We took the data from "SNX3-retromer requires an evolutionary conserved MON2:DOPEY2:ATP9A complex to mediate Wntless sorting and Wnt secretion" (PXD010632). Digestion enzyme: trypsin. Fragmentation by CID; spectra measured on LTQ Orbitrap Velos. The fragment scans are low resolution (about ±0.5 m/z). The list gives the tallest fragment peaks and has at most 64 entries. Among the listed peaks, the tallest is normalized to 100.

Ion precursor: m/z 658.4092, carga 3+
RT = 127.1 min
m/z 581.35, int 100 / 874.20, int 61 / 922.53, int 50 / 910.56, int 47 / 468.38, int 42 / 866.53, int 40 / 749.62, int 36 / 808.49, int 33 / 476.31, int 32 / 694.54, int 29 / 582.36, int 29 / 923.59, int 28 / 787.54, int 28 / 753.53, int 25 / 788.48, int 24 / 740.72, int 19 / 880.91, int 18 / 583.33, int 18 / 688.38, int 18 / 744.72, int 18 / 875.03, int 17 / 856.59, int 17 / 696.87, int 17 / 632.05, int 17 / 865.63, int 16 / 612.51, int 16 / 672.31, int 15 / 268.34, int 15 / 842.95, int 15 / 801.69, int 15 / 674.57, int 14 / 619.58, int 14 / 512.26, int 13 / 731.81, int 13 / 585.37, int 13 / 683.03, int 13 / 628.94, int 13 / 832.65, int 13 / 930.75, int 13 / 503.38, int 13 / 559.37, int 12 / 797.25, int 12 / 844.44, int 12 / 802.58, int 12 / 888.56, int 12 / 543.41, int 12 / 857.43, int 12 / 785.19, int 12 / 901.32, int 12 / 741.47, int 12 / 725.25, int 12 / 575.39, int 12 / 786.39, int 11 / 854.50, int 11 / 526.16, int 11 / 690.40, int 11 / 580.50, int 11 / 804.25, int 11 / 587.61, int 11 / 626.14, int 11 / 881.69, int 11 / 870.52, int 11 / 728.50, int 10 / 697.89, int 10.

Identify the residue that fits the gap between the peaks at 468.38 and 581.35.
A difference of 112.97 is observed; it matches leucine or isoleucine (L/I), residue mass 113.08.

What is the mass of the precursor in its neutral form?
1972.206 Da, the result of (m/z minus 1.00728) times 3.

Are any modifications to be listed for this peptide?
Yes. On the peptide: a heavy SILAC label on K3 and a heavy SILAC label on K17.

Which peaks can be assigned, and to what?
468.38: y4, 476.31: b4, 543.41: y9²⁺, 581.35: y5, 582.36: y5 iso1, 694.54: y6, 696.87: b12²⁺, 749.62: y13²⁺, 753.53: b13²⁺, 787.54: b7, 808.49: y7, 870.52: b8-H2O, 874.20: y15²⁺, 888.56: b8, 922.53: y8, 923.59: y8 iso1, 930.75: y16²⁺

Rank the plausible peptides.
LLK[Label:13C(6)15N(2)]IPVDTYNNILTVLK[Label:13C(6)15N(2)]
Est. probability: 99%

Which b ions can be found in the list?
b4, b7, b8, b12 and b13.